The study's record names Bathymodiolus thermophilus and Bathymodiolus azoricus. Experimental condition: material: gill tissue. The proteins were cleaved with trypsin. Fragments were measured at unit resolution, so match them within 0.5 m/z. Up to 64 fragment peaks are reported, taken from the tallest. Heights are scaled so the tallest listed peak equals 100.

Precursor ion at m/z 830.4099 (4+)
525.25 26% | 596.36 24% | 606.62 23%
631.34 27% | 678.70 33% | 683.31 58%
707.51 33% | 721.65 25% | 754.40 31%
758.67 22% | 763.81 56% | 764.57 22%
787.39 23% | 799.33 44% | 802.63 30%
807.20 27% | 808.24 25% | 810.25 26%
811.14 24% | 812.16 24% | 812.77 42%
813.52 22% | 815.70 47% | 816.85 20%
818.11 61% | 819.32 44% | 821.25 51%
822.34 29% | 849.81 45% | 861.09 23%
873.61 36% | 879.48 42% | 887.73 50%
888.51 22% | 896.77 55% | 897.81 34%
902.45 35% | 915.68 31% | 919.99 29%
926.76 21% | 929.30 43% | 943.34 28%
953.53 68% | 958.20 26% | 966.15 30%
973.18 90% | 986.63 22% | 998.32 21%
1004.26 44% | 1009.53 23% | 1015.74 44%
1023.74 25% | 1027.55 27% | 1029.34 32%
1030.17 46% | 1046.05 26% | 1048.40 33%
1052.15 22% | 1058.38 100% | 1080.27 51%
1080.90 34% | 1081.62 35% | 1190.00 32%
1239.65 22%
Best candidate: LVNDANTLDGFTLDMTAITTAISDAASAYSGAK (confidence 90%)
Monoisotopic mass: 3317.5973 Da
Intensity explained: 31%
Bonds covered: 16 of 32
Order not shown by the fragments: L1-L8, D9-F11, T20-I22, D24-A25, Y29-K33
Assigned peaks:
| m/z | ion |
|---|---|
| 525.25 | y5+ |
| 596.36 | y6+ |
| 683.31 | y7+ |
| 754.40 | y8+ |
| 763.81 | y16++ |
| 799.33 | y17++ |
| 849.81 | y18++ |
| 915.68 | y19++ |
| 953.53 | b18++ |
| 973.18 | y20++ |
| 1004.26 | b19++ |
| 1009.53 | y11-H2O+ |
| 1027.55 | y11+ |
| 1029.34 | y21++ |
| 1080.27 | y22++ |
| 1190.00 | b23++ |
| 1239.65 | y25++ |